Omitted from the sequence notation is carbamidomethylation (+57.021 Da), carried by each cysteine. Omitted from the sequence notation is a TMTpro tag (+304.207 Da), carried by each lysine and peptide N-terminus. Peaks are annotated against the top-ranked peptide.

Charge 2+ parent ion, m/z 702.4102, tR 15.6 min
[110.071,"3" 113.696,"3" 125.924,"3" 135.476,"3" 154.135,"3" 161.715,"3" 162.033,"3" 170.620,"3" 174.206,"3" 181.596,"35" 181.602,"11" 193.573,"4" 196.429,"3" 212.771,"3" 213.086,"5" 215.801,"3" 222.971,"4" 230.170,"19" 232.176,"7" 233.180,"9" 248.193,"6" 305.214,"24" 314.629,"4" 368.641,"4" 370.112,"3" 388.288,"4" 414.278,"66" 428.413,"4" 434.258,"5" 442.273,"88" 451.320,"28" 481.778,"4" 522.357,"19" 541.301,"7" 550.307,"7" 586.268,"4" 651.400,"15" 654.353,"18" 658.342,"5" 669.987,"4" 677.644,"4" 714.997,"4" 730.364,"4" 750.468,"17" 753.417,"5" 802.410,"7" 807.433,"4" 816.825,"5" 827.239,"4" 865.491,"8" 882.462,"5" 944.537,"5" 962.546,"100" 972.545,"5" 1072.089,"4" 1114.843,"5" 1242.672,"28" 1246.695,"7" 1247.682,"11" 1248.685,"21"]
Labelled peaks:
| m/z | ion |
|---|---|
| 451.320 | y1 |
| 522.357 | y2 |
| 651.400 | y3 |
| 750.468 | y4 |
| 865.491 | y5 |
| 962.546 | y6 |
| 481.778 | y6++ |
| 442.273 | b1 |
| 654.353 | b3 |
| 753.417 | b4 |
| 882.462 | b5 |
| 944.537 | y6-H2O |
| 414.278 | a1 |
| 213.086 | internal-PD |
| 110.071 | H immonium |
| 305.214 | cleaved tag |
Sequence: HPDVEAK (0.99)
Modifications: only the fixed ones; Calculated monoisotopic mass: 1402.8066 Da; Share of listed intensity explained: 58%; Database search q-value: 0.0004; Neutral mass: 1402.806 Da; Residues the ladder does not order: none

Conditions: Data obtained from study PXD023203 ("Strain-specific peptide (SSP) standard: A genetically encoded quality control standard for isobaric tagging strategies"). Sample organism: Mus musculus. The sample: material: liver; mixed channels: liver from 8 mouse strains (129S1/SvImJ, A/J, C57BL/6J, CAST/EiJ, NOD/ShiLtJ, NZO/HlLtJ, PWK/PhJ, WSB/EiJ). Digestion enzyme: trypsin. Note that the data were acquired on Orbitrap Eclipse with HCD fragmentation.